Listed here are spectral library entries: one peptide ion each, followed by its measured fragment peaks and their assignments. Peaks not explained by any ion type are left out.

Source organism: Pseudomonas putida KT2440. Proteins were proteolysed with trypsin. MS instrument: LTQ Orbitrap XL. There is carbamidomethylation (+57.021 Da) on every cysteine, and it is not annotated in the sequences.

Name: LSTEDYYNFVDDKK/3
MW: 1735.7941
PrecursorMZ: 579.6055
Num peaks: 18
120.081 50 immonium F
129.102 20 y_1-18
136.076 100 immonium Y
147.112 3 y_1
173.128 30 a_2
201.123 14 b_2
203.103 9 internal TE-28
231.096 4 internal TE
275.208 28 y_2
346.124 15 internal TED
390.233 7 y_3
505.260 28 y_4
604.334 21 y_5
751.404 36 y_6
812.357 11 y_13^2
865.441 24 y_7
1028.499 21 y_8
1306.574 7 y_10
Match probability: 99%

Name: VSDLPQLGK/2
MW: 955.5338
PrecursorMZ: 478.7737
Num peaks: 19
70.066 37 immonium P
72.081 100 immonium V
84.045 5 immonium Q-17
84.081 12 immonium K-17
86.097 80 immonium L/I
101.071 4 immonium Q
129.102 32 y_1-18
130.086 2 y_1-17
147.113 7 y_1
159.112 22 a_2
187.108 13 b_2
226.118 8 internal PQ
284.126 2 b_3-18
302.136 13 b_3
317.218 2 y_3
542.330 38 y_5
655.413 7 y_6
770.439 11 y_7
857.470 17 y_8
Match probability: 99%

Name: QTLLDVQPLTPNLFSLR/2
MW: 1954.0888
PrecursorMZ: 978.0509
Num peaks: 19
175.119 2 y_1
230.113 11 b_2
325.185 7 b_3-18
343.199 8 b_3
439.256 4 b_4-17
553.297 7 b_5-18
554.280 13 b_5-17
571.311 4 b_5
652.365 2 b_6-18
780.431 2 b_7-18
846.479 21 y_7
947.540 4 y_8
969.050 2 prec-18^2
1157.665 100 y_10
1268.711 4 y_11-17
1285.726 35 y_11
1384.790 11 y_12
1499.815 14 y_13
1612.890 4 y_14
Match probability: 99%